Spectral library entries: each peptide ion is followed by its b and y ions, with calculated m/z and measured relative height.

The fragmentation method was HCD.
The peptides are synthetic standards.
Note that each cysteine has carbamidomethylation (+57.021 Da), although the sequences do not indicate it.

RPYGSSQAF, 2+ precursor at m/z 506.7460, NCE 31
(166.086 100) "y1"
(237.123 31) "y2"
(254.161 9) "b2"
(324.659 4) "b6++"
(388.688 12) "b7++"
(417.224 6) "b3"
(424.206 10) "b8++"
(474.246 8) "b4"
(561.278 25) "b5"
(648.310 36) "b6"
(759.331 4) "y7"
(776.369 93) "b7"
(847.406 50) "b8"

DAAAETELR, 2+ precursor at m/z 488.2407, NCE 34
(175.119 15) "y1"
(187.071 100) "b2"
(258.108 45) "b3"
(259.650 1) "y4++"
(288.203 34) "y2"
(324.172 1) "y5++"
(329.146 6) "b4"
(359.690 1) "y6++"
(395.209 1) "y7++"
(417.246 8) "y3"
(458.188 1) "b5"
(518.293 43) "y4"
(559.236 1) "b6"
(647.336 57) "y5"
(718.373 74) "y6"
(789.410 49) "y7"
(860.447 1) "y8"

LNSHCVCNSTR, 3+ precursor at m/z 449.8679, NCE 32
(175.119 67) "y1"
(306.632 17) "b5++"
(363.199 37) "y3"
(477.242 90) "y4"
(517.219 100) "y8++"
(560.735 75) "y9++"
(617.756 84) "y10++"
(637.272 75) "y5"
(736.341 42) "y6"
(896.371 88) "y7"

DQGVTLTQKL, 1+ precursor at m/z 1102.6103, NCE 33
(244.093 57) "b2"
(260.197 66) "y2"
(301.114 100) "b3"
(388.255 22) "y3"
(400.183 55) "b4"
(489.303 75) "y4"
(501.230 42) "b5"
(602.387 34) "y5"
(614.314 28) "b6"
(703.435 44) "y6"
(715.362 23) "b7"
(802.503 4) "y7"
(843.421 7) "b8"
(859.525 16) "y8"
(971.516 5) "b9"

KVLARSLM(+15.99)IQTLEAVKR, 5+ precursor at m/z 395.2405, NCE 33
(175.119 100) "y1"
(228.171 8) "b2"
(237.163 8) "y4++"
(301.685 9) "y5++"
(303.214 28) "y2"
(328.216 9) "b6++"
(358.227 15) "y6++"
(384.758 74) "b7++"
(402.282 18) "y3"
(408.751 32) "y7++"
(458.276 28) "b8++"
(473.319 55) "y4"
(514.818 6) "b9++"
(529.322 4) "y9++"
(602.362 75) "y5"
(715.446 14) "y6"
(816.494 5) "y7"

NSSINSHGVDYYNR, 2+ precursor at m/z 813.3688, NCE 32
(175.119 18) "y1"
(202.082 61) "b2"
(289.114 17) "b3"
(289.162 10) "y2"
(402.198 6) "b4"
(452.225 14) "y3"
(512.236 27) "y8++"
(516.241 3) "b5"
(555.752 10) "y9++"
(603.273 5) "b6"
(612.773 18) "y10++"
(615.289 84) "y4"
(669.315 10) "y11++"
(712.831 14) "y12++"
(726.313 1) "b13++"
(730.315 30) "y5"
(740.332 7) "b7"
(756.347 11) "y13++"
(797.354 6) "b8"
(829.384 15) "y6"
(886.405 100) "y7"
(896.422 6) "b9"
(1011.449 9) "b10"
(1023.464 47) "y8"
(1110.496 42) "y9"
(1174.512 2) "b11"
(1224.539 49) "y10"
(1337.623 10) "y11"
(1424.655 5) "y12"
(1451.619 1) "b13"

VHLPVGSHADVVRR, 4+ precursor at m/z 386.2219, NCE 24
(175.119 6) "y1"
(237.135 43) "b2"
(265.182 19) "y4++"
(284.831 12) "y7+++"
(313.842 5) "y8+++"
(322.696 2) "y5++"
(332.849 5) "y9+++"
(350.219 26) "b3"
(358.214 19) "y6++"
(365.872 5) "y10+++"
(398.223 100) "y11+++"
(414.230 2) "b8++"
(426.744 18) "y7++"
(435.918 31) "y12+++"
(447.271 2) "b4"
(456.590 1) "b13+++"
(470.260 11) "y8++"
(481.604 8) "y13+++"
(498.770 84) "y9++"
(507.262 3) "b10++"
(548.305 44) "y10++"
(596.831 48) "y11++"
(603.361 3) "b6"
(644.384 1) "y5"
(653.373 2) "y12++"
(690.393 1) "b7"
(715.421 1) "y6"

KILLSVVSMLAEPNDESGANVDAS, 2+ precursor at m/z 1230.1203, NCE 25
(242.186 2) "b2"
(355.270 4) "b3"
(391.182 3) "y4"
(468.354 7) "b4"
(505.225 9) "y5"
(555.386 2) "b5"
(633.284 4) "y7"
(654.455 13) "b6"
(720.316 11) "y8"
(753.523 32) "b7"
(840.555 10) "b8"
(849.358 5) "y9"
(971.596 26) "b9"
(978.011 5) "b19++"
(1035.033 9) "b20++"
(1142.080 13) "b22++"
(1155.717 43) "b11"
(1175.481 100) "y12"
(1177.599 17) "b23++"
(1284.760 91) "b12"
(1304.524 13) "y13"
(1375.561 7) "y14"
(1488.645 3) "y15"

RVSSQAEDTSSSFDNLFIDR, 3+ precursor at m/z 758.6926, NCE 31
(175.119 30) "y1"
(256.177 7) "b2"
(279.653 6) "b5++"
(290.146 33) "y2"
(315.172 15) "b6++"
(343.209 8) "b3"
(379.693 12) "b7++"
(403.230 44) "y3"
(430.241 12) "b4"
(437.207 16) "b8++"
(487.731 51) "b9++"
(520.264 4) "y8++"
(531.247 5) "b10++"
(550.298 100) "y4"
(558.299 46) "b5"
(629.337 59) "b6"
(663.382 27) "y5"
(777.425 46) "y6"
(806.348 3) "b15++"
(862.890 19) "b16++"
(873.406 70) "b8"
(892.452 77) "y7"
(974.454 29) "b9"
(1039.521 54) "y8"
(1061.486 19) "b10"
(1126.553 44) "y9"
(1148.518 11) "b11"
(1213.585 39) "y10"
(1235.550 13) "b12"
(1300.617 20) "y11"
(1401.664 4) "y12"
(1516.691 4) "y13"

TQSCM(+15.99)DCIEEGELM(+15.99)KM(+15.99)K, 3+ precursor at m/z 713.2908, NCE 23
(147.113 1) "y1"
(230.114 38) "b2"
(294.148 1) "y2"
(317.146 3) "b3"
(341.685 1) "y5++"
(422.243 1) "y3"
(434.717 2) "y7++"
(477.176 1) "b4"
(499.238 1) "y8++"
(563.760 1) "y9++"
(569.279 1) "y4"
(620.302 1) "y10++"
(700.317 2) "y11++"
(757.830 3) "y12++"
(831.348 5) "y13++"
(868.427 1) "y7"
(911.363 11) "y14++"
(954.879 100) "y15++"
(997.469 1) "y8"

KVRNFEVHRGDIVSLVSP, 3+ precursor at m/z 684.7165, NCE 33
(116.071 98) "y1"
(203.103 92) "y2"
(669.855 38) "b11++"
(726.397 21) "b12++"
(774.426 12) "b6"
(775.931 17) "b13++"
(819.447 47) "b14++"
(875.989 100) "b15++"
(925.523 57) "b16++"
(969.039 15) "b17++"

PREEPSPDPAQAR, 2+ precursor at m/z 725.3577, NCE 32
(175.119 5) "y1"
(254.161 3) "b2"
(383.204 1) "b3"
(512.246 12) "b4"
(542.305 100) "y5"
(676.831 1) "y12++"
(696.331 1) "b6"
(908.411 90) "b8"
(938.469 14) "y9"
(1076.501 1) "b10"
(1196.554 3) "y11"
(1275.596 1) "b12"